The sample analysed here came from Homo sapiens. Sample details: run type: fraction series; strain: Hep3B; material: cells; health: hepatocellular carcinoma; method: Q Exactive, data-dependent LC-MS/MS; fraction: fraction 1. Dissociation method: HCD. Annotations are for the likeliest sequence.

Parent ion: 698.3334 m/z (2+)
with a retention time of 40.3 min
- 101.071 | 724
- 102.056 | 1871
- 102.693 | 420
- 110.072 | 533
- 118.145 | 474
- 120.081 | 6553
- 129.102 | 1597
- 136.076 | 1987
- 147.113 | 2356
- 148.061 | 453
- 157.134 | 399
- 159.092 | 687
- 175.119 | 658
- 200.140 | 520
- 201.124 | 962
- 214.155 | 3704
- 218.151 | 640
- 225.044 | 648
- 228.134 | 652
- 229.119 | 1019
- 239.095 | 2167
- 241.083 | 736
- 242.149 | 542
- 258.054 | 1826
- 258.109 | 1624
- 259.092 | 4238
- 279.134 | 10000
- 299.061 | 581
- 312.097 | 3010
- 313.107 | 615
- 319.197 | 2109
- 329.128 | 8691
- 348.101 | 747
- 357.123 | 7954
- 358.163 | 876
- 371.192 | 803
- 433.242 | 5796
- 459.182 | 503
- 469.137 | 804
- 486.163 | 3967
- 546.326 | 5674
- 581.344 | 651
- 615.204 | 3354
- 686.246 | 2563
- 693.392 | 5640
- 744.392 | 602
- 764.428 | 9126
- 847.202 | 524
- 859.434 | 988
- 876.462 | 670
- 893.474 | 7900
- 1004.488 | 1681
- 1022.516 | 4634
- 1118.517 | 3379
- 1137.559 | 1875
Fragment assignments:
147.113 → y1+
218.151 → y2+
319.197 → y3+
433.242 → y4+
546.326 → y5+
693.392 → y6+
764.428 → y7+
893.474 → y8+
1022.516 → y9+
129.102 → y1-H2O+
200.140 → y2-H2O+
201.124 → y2-NH3+
258.054 → b2-NH3+
357.123 → b3-NH3+
486.163 → b4-NH3+
615.204 → b5-NH3+
686.246 → b6-NH3+
228.134 → internal IN
229.119 → internal VE
241.083 → internal EE-H2O
259.092 → internal EE
358.163 → internal VEE
102.056 → Imm-E
120.081 → Imm-F
Match: C[Carbamidomethyl]NVEEAFINTAK (99%)
Theoretical neutral mass: 1394.6500 Da; Error: +1.6 ppm; Matched intensity: 62%; Backbone bonds with an ion: 9 of 11; Protein match: Ras-related protein Rab-2B (RAB2B, Q8WUD1); Residues: 154-165; Protein's organism: Homo sapiens; Measured neutral mass: 1394.652 Da; Residues whose order the peaks leave open: C1-V3